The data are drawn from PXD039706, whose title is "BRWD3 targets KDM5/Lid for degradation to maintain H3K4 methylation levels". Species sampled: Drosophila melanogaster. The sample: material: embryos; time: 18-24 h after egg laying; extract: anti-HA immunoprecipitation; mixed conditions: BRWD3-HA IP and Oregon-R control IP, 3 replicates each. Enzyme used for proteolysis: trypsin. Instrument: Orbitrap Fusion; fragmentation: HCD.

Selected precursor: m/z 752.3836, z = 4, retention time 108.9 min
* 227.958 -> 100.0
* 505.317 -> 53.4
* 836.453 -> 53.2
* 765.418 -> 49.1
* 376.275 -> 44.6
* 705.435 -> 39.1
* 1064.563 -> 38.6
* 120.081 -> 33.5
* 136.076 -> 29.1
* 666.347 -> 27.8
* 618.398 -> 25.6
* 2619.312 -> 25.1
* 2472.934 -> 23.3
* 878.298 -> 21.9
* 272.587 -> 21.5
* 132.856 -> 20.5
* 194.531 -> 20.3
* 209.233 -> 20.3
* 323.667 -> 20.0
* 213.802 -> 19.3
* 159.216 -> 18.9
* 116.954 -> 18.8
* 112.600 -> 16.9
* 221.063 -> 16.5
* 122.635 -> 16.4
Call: [TMT6plex]-LC[Carbamidomethyl]YVALDFEQEMATAAASTSLEK[TMT6plex]
Assignment confidence: fairly high
Modifications: a TMT 6/10/11-plex tag on the N-terminus, carbamidomethylation on C2 and a TMT 6/10/11-plex tag on K23 | Elemental formula: C126[13C]8H214N28[15N]2O43S2 | Calculated mass: 3005.5132 Da | Share of listed intensity explained: 51%
Labelled peaks:
* 227.958 -> 100.0 ?
* 505.317 -> 53.4 y2+
* 836.453 -> 53.2 b5+
* 765.418 -> 49.1 b4+
* 376.275 -> 44.6 y1+
* 705.435 -> 39.1 y4+
* 1064.563 -> 38.6 b7+
* 120.081 -> 33.5 immonium F
* 136.076 -> 29.1 immonium Y
* 666.347 -> 27.8 b3+
* 618.398 -> 25.6 y3+
* 2619.312 -> 25.1 ?
* 2472.934 -> 23.3 ?
* 878.298 -> 21.9 ?
* 272.587 -> 21.5 ?
* 132.856 -> 20.5 ?
* 194.531 -> 20.3 ?
* 209.233 -> 20.3 ?
* 323.667 -> 20.0 ?
* 213.802 -> 19.3 ?
* 159.216 -> 18.9 ?
* 116.954 -> 18.8 ?
* 112.600 -> 16.9 ?
* 221.063 -> 16.5 ?
* 122.635 -> 16.4 ?